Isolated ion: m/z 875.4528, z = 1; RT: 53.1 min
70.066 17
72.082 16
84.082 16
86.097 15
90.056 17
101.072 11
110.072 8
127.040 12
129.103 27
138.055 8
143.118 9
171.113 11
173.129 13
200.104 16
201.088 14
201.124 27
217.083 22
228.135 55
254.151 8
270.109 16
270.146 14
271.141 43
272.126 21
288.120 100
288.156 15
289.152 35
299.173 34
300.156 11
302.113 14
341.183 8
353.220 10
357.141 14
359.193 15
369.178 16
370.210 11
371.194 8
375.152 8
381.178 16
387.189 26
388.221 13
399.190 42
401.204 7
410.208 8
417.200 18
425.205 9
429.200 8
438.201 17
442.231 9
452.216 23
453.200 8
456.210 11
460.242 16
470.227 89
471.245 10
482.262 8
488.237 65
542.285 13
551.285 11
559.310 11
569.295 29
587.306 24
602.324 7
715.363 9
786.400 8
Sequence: SLSEAVQAA, 99%
Chemical formula: C36H62N10O15; Calculated monoisotopic mass: 874.4396 Da; Precursor error: +6.8 ppm; Bond coverage: 7 of 8; Neutral mass: 874.446 Da; Order taken from the database: S1-L2
Peaks accounted for: 72.082 Imm-V, 86.097 Imm-L/I, 90.056 y1, 101.072 Imm-Q, 173.129 a2, 201.124 b2, 270.109 internal SEA-H2O, 271.141 y3-H2O, 288.120 internal SEA, 288.156 b3, 289.152 y3, 299.173 internal AVQ, 300.156 internal EAV, 370.210 y4-H2O, 371.194 y4-NH3, 387.189 internal SEAV, 388.221 y4, 399.190 b4-H2O, 401.204 internal LSEA, 417.200 b4, 442.231 y5-NH3, 460.242 a5, 470.227 b5-H2O, 488.237 b5, 559.310 a6, 569.295 b6-H2O, 587.306 b6, 715.363 b7, 786.400 b8

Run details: Organism(s): Homo sapiens. Sample conditions: strain: HAP1; material: cultured cells; extract: HLA class I immunopeptides (W6/32 immunoprecipitation). Data were acquired on peptides that had not been treated with a protease. The measurements used Q Exactive HF as the mass spectrometer and HCD for fragmentation.